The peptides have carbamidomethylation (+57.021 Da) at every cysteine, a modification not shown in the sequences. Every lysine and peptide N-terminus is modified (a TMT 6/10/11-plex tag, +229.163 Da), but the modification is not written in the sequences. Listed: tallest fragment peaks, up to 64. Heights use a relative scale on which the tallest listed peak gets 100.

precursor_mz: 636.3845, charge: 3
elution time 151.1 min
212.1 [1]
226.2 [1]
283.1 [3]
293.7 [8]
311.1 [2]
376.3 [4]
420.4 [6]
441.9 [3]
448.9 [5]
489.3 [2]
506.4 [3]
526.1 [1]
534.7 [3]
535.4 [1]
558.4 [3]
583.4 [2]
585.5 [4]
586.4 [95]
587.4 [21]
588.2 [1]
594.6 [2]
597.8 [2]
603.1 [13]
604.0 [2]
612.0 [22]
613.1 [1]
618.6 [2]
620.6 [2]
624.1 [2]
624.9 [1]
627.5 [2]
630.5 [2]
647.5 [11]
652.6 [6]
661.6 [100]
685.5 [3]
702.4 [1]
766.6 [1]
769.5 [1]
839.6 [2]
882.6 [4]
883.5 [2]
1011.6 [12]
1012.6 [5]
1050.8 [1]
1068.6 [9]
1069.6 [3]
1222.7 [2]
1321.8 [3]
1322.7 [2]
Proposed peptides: {"VQTPNLEGPGVPIK": "99%"}
PTMs: only the fixed ones | Monoisotopic mass: 1906.1293 Da | Error: +1.2 ppm | Share of listed intensity explained: 87% | Protein match: Collagen alpha-1(XII) chain (Col12a1, Q60847) | Specificity: one end was not made by the enzyme | Order not shown by the fragments: V1-T3, P4-N5, P12-I13
Fragment assignments:
212.1 [1] "unknown"
226.2 [1] "unknown"
283.1 [3] "unknown"
293.7 [8] "y(3)^2"
311.1 [2] "unknown"
376.3 [4] "y(1)"
420.4 [6] "y(6)^2"
441.9 [3] "b(6)^2"
448.9 [5] "y(7)^2"
489.3 [2] "unknown"
506.4 [3] "b(7)^2"
526.1 [1] "unknown"
534.7 [3] "b(8)^2"
535.4 [1] "unknown"
558.4 [3] "b(3)"
583.4 [2] "b(9)^2"
585.5 [4] "unknown"
586.4 [95] "y(3)"
587.4 [21] "y(3)+i"
588.2 [1] "unknown"
594.6 [2] "unknown"
597.8 [2] "unknown"
603.1 [13] "b(10)-H2O^2"
604.0 [2] "unknown"
612.0 [22] "b(10)^2"
613.1 [1] "unknown"
618.6 [2] "unknown"
620.6 [2] "unknown"
624.1 [2] "unknown"
624.9 [1] "unknown"
627.5 [2] "unknown"
630.5 [2] "unknown"
647.5 [11] "unknown"
652.6 [6] "b(11)-H2O^2"
661.6 [100] "b(11)^2"
685.5 [3] "y(4)"
702.4 [1] "unknown"
766.6 [1] "unknown"
769.5 [1] "b(5)"
839.6 [2] "unknown"
882.6 [4] "b(6)"
883.5 [2] "b(6)+i"
1011.6 [12] "b(7)"
1012.6 [5] "b(7)+i"
1050.8 [1] "unknown"
1068.6 [9] "b(8)"
1069.6 [3] "b(8)+i"
1222.7 [2] "b(10)"
1321.8 [3] "b(11)"
1322.7 [2] "b(11)+i"

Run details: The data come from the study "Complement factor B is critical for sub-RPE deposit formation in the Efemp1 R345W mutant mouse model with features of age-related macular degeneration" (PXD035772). The biological source of the sample is Mus musculus. Proteins were proteolysed with trypsin. Instrument: Orbitrap Fusion Lumos; fragmentation: CID. Fragment m/z values are accurate only to about 0.5.